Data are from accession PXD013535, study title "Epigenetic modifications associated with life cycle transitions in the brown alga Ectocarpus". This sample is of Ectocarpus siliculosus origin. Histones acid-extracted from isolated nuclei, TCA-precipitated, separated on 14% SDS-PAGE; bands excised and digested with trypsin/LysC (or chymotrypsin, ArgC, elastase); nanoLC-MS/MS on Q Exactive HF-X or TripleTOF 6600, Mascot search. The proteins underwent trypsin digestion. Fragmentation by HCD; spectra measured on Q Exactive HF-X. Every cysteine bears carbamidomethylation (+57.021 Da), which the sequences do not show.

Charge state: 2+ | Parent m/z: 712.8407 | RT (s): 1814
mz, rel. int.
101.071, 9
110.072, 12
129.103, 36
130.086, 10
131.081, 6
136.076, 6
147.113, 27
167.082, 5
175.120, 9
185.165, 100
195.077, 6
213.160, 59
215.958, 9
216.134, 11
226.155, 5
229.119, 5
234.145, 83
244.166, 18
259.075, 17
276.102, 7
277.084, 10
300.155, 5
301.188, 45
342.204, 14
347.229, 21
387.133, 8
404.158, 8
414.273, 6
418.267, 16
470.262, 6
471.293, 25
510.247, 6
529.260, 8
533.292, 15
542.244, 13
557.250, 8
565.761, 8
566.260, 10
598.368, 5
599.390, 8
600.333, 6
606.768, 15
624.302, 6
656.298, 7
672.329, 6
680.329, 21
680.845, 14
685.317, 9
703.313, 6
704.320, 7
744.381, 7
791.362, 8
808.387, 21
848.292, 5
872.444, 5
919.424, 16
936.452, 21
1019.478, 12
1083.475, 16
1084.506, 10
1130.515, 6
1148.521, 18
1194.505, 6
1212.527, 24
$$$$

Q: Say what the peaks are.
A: 101.071 [imm(Q)] | 129.103 [y1-18] | 130.086 [y1-17] | 147.113 [y1] | 185.165 [a2] | 213.160 [b2] | 216.134 [y2-18] | 229.119 [int(VE)] | 234.145 [y2] | 259.075 [int(EM[+15.9949]-18)] | 276.102 [int(M[+15.9949]Q)] | 277.084 [int(EM[+15.9949])] | 300.155 [int(DAI)] | 342.204 [b3] | 347.229 [y3] | 404.158 [int(M[+15.9949]QQ)] | 418.267 [y4] | 510.247 [y9-64^2] | 533.292 [y5] | 542.244 [y9^2] | 606.768 [y10^2] | 624.302 [y11-64^2] | 656.298 [y11^2] | 680.329 [y6] | 680.845 [parent-64^2] | 791.362 [y7-17] | 808.387 [y7] | 872.444 [y8-64] | 919.424 [y8-17] | 936.452 [y8] | 1019.478 [y9-64] | 1083.475 [y9] | 1148.521 [y10-64] | 1194.505 [y10-18] | 1212.527 [y10]

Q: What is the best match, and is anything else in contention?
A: LVEM[+15.9949]QQM[+15.9949]DAISK, very strong, 99%